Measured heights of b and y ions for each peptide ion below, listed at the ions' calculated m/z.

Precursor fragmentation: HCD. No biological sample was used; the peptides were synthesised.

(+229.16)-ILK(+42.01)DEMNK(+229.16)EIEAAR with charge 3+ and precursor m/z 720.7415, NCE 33
    (175.119 m/z, 470) = y1
    (246.156 m/z, 50) = y2
    (313.726 m/z, 10) = b3^2
    (317.193 m/z, 410) = y3
    (343.254 m/z, 420) = b1
    (371.239 m/z, 20) = b4^2
    (435.760 m/z, 30) = b5^2
    (446.236 m/z, 70) = y4
    (456.338 m/z, 160) = b2
    (501.281 m/z, 10) = b6^2
    (523.314 m/z, 60) = y7^2
    (559.320 m/z, 180) = y5
    (580.335 m/z, 80) = y8^2
    (626.444 m/z, 120) = b3
    (645.856 m/z, 320) = y9^2
    (688.362 m/z, 60) = y6
    (710.377 m/z, 1000) = y10^2
    (736.931 m/z, 140) = b8^2
    (741.471 m/z, 480) = b4
    (767.890 m/z, 130) = y11^2
    (801.452 m/z, 290) = b9^2
    (852.943 m/z, 130) = y12^2
    (857.994 m/z, 100) = b10^2
    (870.513 m/z, 110) = b5
    (909.485 m/z, 330) = y13^2
    (922.516 m/z, 290) = b11^2
    (958.034 m/z, 130) = b12^2
    (993.553 m/z, 210) = b13^2
    (1001.554 m/z, 270) = b6

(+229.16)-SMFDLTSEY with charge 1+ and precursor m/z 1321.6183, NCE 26
    (317.202 m/z, 70) = b1
    (448.243 m/z, 110) = b2
    (595.311 m/z, 190) = b3
    (710.338 m/z, 1000) = b4
    (823.422 m/z, 580) = b5
    (924.470 m/z, 700) = b6
    (1011.502 m/z, 330) = b7
    (1140.544 m/z, 910) = b8

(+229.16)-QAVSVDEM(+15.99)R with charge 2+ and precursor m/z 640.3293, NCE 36
    (175.119 m/z, 300) = y1
    (322.154 m/z, 210) = y2
    (358.229 m/z, 470) = b1
    (429.266 m/z, 360) = b2
    (451.197 m/z, 230) = y3
    (528.334 m/z, 410) = b3
    (566.224 m/z, 10) = y4
    (615.366 m/z, 320) = b4
    (714.435 m/z, 180) = b5
    (752.324 m/z, 40) = y6
    (829.462 m/z, 1000) = b6
    (851.393 m/z, 10) = y7
    (922.430 m/z, 70) = y8
    (958.504 m/z, 620) = b7
    (1105.540 m/z, 20) = b8

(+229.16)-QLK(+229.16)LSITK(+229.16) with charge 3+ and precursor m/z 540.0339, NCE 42
    (358.229 m/z, 700) = b1
    (376.276 m/z, 1000) = y1
    (414.789 m/z, 420) = b3^2
    (471.313 m/z, 780) = b2
    (477.323 m/z, 560) = y2
    (514.847 m/z, 430) = b5^2
    (571.389 m/z, 150) = b6^2
    (574.394 m/z, 210) = y6^2
    (590.407 m/z, 220) = y3
    (621.913 m/z, 100) = b7^2
    (630.936 m/z, 380) = y7^2
    (677.440 m/z, 500) = y4
    (790.524 m/z, 290) = y5
    (828.571 m/z, 90) = b3
    (941.655 m/z, 40) = b4
    (1028.687 m/z, 50) = b5

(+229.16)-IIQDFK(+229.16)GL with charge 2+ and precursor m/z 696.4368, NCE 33
    (343.254 m/z, 910) = b1
    (456.338 m/z, 550) = b2
    (525.313 m/z, 80) = y7^2
    (546.381 m/z, 160) = y3
    (584.397 m/z, 250) = b3
    (602.379 m/z, 430) = b6^2
    (630.889 m/z, 230) = b7^2
    (693.450 m/z, 910) = y4
    (699.424 m/z, 1000) = b4
    (808.477 m/z, 210) = y5
    (846.492 m/z, 130) = b5
    (936.535 m/z, 430) = y6
    (1049.619 m/z, 580) = y7

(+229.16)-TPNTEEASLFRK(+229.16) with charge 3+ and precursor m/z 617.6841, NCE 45
    (266.692 m/z, 20) = y2^2
    (331.218 m/z, 1000) = b1
    (340.226 m/z, 20) = y3^2
    (376.276 m/z, 880) = y1
    (396.768 m/z, 30) = y4^2
    (428.271 m/z, 10) = b2
    (440.284 m/z, 40) = y5^2
    (475.803 m/z, 190) = y6^2
    (532.377 m/z, 30) = y2
    (540.324 m/z, 90) = y7^2
    (542.314 m/z, 380) = b3
    (604.845 m/z, 40) = y8^2
    (643.361 m/z, 290) = b4
    (655.369 m/z, 60) = y9^2
    (679.445 m/z, 60) = y3
    (738.388 m/z, 20) = b11^2
    (760.917 m/z, 290) = y11^2
    (772.404 m/z, 330) = b5
    (792.529 m/z, 50) = y4
    (879.561 m/z, 90) = y5
    (901.446 m/z, 200) = b6
    (950.598 m/z, 150) = y6
    (972.484 m/z, 100) = b7
    (1059.516 m/z, 70) = b8
    (1079.641 m/z, 120) = y7
    (1172.600 m/z, 10) = b9
    (1208.684 m/z, 90) = y8
    (1309.731 m/z, 80) = y9
    (1319.668 m/z, 40) = b10
    (1423.774 m/z, 80) = y10
    (1475.769 m/z, 10) = b11
    (1520.827 m/z, 40) = y11

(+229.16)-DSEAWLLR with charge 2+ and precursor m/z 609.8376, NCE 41
    (175.119 m/z, 790) = y1
    (288.203 m/z, 90) = y2
    (345.197 m/z, 180) = b1
    (401.287 m/z, 60) = y3
    (432.229 m/z, 90) = b2
    (561.272 m/z, 520) = b3
    (587.366 m/z, 40) = y4
    (632.309 m/z, 1000) = b4
    (658.404 m/z, 200) = y5
    (787.446 m/z, 30) = y6
    (818.388 m/z, 480) = b5
    (874.478 m/z, 370) = y7
    (931.472 m/z, 130) = b6

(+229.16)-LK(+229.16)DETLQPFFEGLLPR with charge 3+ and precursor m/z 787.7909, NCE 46
    (175.119 m/z, 290) = y1
    (272.172 m/z, 470) = y2
    (343.254 m/z, 210) = b1
    (350.760 m/z, 70) = b2^2
    (385.256 m/z, 120) = y3
    (408.273 m/z, 1000) = b3^2
    (472.794 m/z, 580) = b4^2
    (498.340 m/z, 40) = y4
    (523.318 m/z, 500) = b5^2
    (555.361 m/z, 530) = y5
    (579.860 m/z, 220) = b6^2
    (602.330 m/z, 30) = y10^2
    (643.890 m/z, 300) = b7^2
    (684.404 m/z, 140) = y6
    (700.512 m/z, 50) = b2
    (765.950 m/z, 10) = b9^2
    (815.539 m/z, 210) = b3
    (831.472 m/z, 180) = y7
    (944.582 m/z, 110) = b4
    (978.541 m/z, 120) = y8
    (1045.629 m/z, 90) = b5
    (1075.594 m/z, 260) = y9
    (1158.714 m/z, 40) = b6
    (1203.652 m/z, 20) = y10
    (1286.772 m/z, 30) = b7
    (1316.736 m/z, 20) = y11
    (1417.784 m/z, 10) = y12
    (1546.826 m/z, 10) = y13